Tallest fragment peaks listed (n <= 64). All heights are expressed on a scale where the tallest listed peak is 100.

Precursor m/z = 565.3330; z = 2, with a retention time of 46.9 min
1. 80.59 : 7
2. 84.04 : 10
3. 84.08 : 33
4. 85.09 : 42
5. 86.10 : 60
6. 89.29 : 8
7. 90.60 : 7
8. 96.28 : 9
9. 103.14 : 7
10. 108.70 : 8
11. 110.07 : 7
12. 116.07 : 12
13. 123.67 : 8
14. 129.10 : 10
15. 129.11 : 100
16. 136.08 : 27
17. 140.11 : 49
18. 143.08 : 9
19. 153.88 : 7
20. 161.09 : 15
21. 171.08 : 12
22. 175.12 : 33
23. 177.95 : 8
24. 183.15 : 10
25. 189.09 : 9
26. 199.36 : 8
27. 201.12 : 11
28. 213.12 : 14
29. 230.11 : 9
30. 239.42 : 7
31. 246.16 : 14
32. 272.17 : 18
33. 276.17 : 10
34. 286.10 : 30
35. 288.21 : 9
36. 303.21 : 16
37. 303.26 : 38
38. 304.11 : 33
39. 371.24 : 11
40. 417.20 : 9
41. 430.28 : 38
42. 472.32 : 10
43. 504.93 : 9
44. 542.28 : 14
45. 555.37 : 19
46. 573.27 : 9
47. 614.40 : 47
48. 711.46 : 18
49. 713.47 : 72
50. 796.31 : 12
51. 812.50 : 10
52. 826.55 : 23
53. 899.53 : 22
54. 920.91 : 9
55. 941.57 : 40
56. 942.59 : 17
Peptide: STDIVK(+56.03)AIAR (high)
Mods: propionylation on K6
Chemical formula: C49H88N14O16
Theoretical neutral mass: 1128.6503 Da
Precursor error: +1.0 ppm
Explained intensity: 39%
Backbone bonds with an ion: 7 of 9
Neutral mass: 1128.651 Da
Interpreted peaks: y_1+ (175.12) | y_2+ (246.16) | y_4+ (430.28) | y_5+ (614.40) | y_6+ (713.47) | y_7+ (826.55) | y_8+ (941.57) | b_2+ (189.09) | b_3+ (304.11) | b_4+ (417.20) | b_2-H2O+ (171.08) | b_3-H2O+ (286.10) | a_2+ (161.09) | L/I immonium (86.10)

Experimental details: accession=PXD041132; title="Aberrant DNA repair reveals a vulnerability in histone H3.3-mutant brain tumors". Sample source (organism): Homo sapiens. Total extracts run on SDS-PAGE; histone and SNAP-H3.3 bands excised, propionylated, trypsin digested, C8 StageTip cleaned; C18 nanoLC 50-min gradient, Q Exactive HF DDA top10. Recorded for this sample: run type: blank. For digestion, trypsin was used. MS/MS on Q Exactive HF, fragmentation by HCD.